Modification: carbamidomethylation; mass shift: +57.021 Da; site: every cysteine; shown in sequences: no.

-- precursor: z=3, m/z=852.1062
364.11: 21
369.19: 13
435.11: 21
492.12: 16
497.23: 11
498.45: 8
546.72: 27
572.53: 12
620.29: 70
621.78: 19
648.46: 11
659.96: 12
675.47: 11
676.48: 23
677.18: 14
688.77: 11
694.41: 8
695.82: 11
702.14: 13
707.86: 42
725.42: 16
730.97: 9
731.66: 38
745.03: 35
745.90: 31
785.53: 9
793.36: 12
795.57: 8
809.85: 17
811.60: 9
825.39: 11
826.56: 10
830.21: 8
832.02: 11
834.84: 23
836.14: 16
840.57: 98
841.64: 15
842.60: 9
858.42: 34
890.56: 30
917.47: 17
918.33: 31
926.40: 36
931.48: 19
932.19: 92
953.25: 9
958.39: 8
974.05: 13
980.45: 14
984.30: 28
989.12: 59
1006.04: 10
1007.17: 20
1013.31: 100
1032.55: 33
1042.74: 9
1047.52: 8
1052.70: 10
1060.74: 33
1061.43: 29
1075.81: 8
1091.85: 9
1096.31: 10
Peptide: (-17.03)-CGYAGSNFPEHIFPALVGRPIIR (high)
Calculated mass: 2553.2951 Da
Protein match: Actin-related protein 2 (Actr2, P61161)
Species: Mus musculus
Measured neutral mass: 2553.297 Da
Residues whose order the peaks leave open: C1-Y3, S6-N7, P14-R23
Ions assigned:
364.11  b_3
435.11  b_4
492.12  b_5
620.29  y_11^2+
676.48  y_12^2+
694.41  y_6-NH3
707.86  y_19^3+
745.03  y_13^2+
809.85  y_14^2+
858.42  y_15^2+
931.48  y_16^2+
1032.55  y_18^2+
1060.74  y_19^2+
1091.85  y_10
1096.31  y_20^2+

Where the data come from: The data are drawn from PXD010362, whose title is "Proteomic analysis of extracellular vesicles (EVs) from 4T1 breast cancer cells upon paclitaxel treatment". The sample analysed here came from Mus musculus. The sample: strain: 4T1; material: extracellular vesicles; treatment: vehicle (cremophor); time: 72 h; medium: EV-depleted medium with 5% FBS. Mass spectrometer: LTQ Orbitrap Elite. Fragments were measured at unit resolution, so match them within 0.5 m/z.